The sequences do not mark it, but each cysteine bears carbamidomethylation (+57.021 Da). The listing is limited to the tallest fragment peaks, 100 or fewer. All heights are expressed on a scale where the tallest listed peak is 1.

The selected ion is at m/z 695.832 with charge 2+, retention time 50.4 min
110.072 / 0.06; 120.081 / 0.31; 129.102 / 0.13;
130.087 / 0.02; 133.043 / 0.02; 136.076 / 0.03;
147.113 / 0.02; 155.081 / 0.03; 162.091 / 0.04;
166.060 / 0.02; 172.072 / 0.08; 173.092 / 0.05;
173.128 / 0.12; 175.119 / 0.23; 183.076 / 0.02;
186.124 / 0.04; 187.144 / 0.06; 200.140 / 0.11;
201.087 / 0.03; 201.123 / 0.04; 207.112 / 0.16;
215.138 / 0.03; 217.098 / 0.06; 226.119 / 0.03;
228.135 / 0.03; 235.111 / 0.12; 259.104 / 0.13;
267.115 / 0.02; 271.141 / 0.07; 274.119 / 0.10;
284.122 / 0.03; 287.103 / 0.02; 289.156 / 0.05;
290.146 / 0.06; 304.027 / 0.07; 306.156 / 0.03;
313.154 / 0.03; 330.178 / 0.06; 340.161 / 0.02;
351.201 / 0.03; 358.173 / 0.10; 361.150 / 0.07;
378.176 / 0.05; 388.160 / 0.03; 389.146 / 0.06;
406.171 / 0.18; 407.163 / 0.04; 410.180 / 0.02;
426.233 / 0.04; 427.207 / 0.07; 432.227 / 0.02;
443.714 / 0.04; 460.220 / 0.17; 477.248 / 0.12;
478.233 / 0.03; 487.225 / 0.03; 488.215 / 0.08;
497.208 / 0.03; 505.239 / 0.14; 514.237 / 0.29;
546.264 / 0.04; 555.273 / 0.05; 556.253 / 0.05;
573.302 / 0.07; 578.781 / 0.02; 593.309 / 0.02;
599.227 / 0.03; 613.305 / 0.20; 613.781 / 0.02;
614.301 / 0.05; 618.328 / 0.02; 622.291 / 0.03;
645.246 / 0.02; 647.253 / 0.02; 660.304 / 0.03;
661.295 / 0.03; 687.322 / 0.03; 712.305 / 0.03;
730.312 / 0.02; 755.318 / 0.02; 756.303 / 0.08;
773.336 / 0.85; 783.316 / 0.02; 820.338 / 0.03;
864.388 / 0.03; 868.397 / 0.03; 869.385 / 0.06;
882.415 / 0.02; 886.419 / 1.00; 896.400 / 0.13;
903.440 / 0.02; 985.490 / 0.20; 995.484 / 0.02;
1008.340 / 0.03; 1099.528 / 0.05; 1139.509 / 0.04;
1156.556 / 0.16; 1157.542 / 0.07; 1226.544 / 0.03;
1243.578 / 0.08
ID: FSGNVICVSHDR
Confidence: confident, 99%
Runners-up: -
PTMs: only the fixed ones; Formula: C58H91N19O19S; Calculated mass: 1389.6459 Da; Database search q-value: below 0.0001; Order taken from the database: none
Fragment annotation:
y_1 175.119
y_2 290.146
y_3 427.207
y_4 514.237
y_5 613.305
y_6 773.336
y_7 886.419
y_7++ 443.714
y_8 985.490
y_9 1099.528
y_10 1156.556
y_10++ 578.781
y_11 1243.578
y_11++ 622.291
b_2 235.111
b_4 406.171
b_5 505.239
b_6 618.328
y_3-NH3 410.180
y_4-NH3 497.208
y_6-H2O 755.318
y_6-NH3 756.303
y_7-NH3 869.385
y_11-NH3 1226.544
y_11-NH3++ 613.781
b_2-H2O 217.098
b_3-H2O 274.119
b_4-H2O 388.160
b_4-NH3 389.146
b_5-H2O 487.225
b_5-NH3 488.215
a_2 207.112
a_4 378.176
a_5 477.248
p-NH3++ 687.322
GN internal 172.072
SGN internal 259.104
GNV internal 271.141
SGNV internal 358.173
ICVS internal 460.220
Imm-H 110.072
Imm-F 120.081
Imm-C(cam) 133.043

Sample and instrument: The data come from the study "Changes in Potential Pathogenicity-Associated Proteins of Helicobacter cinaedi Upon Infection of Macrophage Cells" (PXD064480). Source organism: Helicobacter cinaedi CCUG 18818 = ATCC BAA-847. Recorded for this sample: strain: ATCC BAA-847. The peptides come from proteins digested with trypsin. Instrument used: Q Exactive HF.